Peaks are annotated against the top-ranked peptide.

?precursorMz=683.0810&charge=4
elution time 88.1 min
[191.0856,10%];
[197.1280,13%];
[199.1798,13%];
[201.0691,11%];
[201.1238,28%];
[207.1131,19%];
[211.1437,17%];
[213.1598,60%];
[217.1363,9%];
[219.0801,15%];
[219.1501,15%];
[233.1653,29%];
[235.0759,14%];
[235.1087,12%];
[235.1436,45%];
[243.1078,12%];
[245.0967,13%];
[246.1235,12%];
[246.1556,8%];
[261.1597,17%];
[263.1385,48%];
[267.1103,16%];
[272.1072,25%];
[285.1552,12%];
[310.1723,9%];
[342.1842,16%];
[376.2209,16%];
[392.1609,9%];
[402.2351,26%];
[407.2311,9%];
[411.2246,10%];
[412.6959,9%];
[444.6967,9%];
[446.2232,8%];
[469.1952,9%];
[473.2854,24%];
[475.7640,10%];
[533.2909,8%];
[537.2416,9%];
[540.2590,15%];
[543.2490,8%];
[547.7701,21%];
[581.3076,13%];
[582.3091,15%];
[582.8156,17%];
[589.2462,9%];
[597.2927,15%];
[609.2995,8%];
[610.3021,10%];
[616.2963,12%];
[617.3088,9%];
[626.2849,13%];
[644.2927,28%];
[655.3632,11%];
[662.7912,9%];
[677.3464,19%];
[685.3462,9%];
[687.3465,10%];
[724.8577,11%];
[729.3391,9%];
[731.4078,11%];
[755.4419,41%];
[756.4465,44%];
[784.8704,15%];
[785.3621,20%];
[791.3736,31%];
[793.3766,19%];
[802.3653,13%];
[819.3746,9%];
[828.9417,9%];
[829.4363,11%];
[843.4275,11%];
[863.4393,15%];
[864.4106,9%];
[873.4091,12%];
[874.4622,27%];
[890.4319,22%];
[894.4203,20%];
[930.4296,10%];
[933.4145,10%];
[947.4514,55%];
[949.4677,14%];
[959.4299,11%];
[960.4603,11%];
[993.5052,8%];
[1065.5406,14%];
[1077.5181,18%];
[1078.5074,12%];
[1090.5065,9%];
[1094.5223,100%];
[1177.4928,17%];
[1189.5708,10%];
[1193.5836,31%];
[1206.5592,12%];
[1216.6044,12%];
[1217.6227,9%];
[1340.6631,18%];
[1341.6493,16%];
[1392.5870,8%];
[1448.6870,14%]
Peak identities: 213.1598 -> b2+; 310.1723 -> y2+; 342.1842 -> b3-H2O+; 411.2246 -> y3+; 540.2590 -> y4+; 547.7701 -> y9++; 597.2927 -> y10++; 784.8704 -> y13++; 791.3736 -> y6+; 873.4091 -> y7-NH3+; 890.4319 -> y7+; 930.4296 -> y8-NH3+; 947.4514 -> y8+; 1077.5181 -> y9-NH3+; 1094.5223 -> y9+; 1193.5836 -> y10+; 1340.6631 -> y11+
Interpretation: VIM[Oxidation]SAPSKDDTPMFVFGVNHETYK
Posterior probability: 80%
Other candidates: VIMSAPSKDDTPM[Oxidation]FVFGVNHETYK (prob. 10%)
The site of the modification is ambiguous.
From protein: Glyceraldehyde-3-phosphate dehydrogenase (cbbG2, Q1LJ24); Precursor neutral mass: 2728.295 Da

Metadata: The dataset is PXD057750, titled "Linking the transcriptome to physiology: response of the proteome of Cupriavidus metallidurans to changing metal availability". Sample source (organism): Cupriavidus metallidurans CH34. Experimental condition: medium: Tris-buffered mineral salt medium with sodium gluconate. Cleaved with trypsin. Fragmentation was carried out by HCD, with Orbitrap Exploris 480 as the instrument.